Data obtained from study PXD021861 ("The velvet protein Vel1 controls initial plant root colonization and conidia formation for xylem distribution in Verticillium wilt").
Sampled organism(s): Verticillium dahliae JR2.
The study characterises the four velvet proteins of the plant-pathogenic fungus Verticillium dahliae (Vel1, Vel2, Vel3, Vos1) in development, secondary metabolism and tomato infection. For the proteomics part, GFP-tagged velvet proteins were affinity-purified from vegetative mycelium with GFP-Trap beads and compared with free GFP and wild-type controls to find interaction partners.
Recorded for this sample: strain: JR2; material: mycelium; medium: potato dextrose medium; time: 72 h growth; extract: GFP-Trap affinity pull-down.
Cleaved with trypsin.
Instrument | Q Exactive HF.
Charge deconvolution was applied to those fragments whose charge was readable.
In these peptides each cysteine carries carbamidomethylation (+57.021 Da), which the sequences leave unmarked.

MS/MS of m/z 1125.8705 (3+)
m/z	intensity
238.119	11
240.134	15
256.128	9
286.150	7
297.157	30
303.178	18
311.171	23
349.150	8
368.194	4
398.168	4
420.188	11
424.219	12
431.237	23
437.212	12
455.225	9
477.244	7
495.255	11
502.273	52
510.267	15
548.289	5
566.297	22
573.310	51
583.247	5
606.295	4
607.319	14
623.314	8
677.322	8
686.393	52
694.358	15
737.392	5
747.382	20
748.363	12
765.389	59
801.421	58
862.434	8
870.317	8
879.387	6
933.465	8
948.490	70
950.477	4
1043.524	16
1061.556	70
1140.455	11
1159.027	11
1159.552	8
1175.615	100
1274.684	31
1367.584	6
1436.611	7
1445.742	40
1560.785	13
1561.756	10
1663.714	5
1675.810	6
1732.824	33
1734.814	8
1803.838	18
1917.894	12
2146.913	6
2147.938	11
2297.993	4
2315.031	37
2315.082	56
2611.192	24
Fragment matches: y2 = 303.178; y3 = 431.237; y4 = 502.273; y5 = 573.310; y6 = 686.393; y7 = 801.421; y8 = 948.490; y10 = 1175.615; y11 = 1274.684; y13 = 1445.742; y14 = 1560.785; y15 = 1675.810; y16 = 1732.824; y18 = 1917.894; y23 = 2315.082; y26 = 2611.192; b3 = 297.157; b5 = 455.225; b7 = 623.314; b8 = 694.358; b9 = 765.389; b10 = 862.434; b26 = 2315.031; y2-NH3 = 286.150; b5-H2O = 437.212; b7-NH3 = 606.295; b8-NH3 = 677.322; b9-H2O = 747.382; b9-NH3 = 748.363; b12-H2O = 1043.524; b26-NH3 = 2297.993; a9 = 737.392; internal APS-H2O = 238.119; internal APA = 240.134; internal APS = 256.128; internal APAA = 311.171; internal APAQ = 368.194; internal PAGGD = 398.168; internal PSAPA = 424.219; internal PSAPAA = 495.255
Candidate sequences:
1) QAPSAPAAAPAQPAGGDNAGDDGNVNLFDLAAQQR | 0.99
PTMs: none
Calculated monoisotopic mass: 3374.5876 Da
Precursor error: +0.6 ppm
Intensity explained: 78%